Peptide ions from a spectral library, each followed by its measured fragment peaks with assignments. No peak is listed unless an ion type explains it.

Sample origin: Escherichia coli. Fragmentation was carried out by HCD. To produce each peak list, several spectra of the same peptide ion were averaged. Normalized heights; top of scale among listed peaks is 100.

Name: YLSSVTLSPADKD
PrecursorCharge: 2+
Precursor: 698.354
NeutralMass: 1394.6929
mass_to_charge: [136.076, 244.129, 249.160, 256.129, 262.140, 277.155, 284.124, 371.156, 377.166, 412.220, 545.257, 632.289, 846.424, 1119.556]
RelativeIntensity: [100, 10, 62, 10, 11, 21, 15, 8, 10, 16, 42, 19, 12, 13]
ann: ["immonium Y", "y2-18", "a2", "internal-SPA", "y2", "b2", "internal-PAD", "internal-SPAD", "y3", "internal-PADK", "y5", "y6", "y8", "y11"]
Reliability: 0.99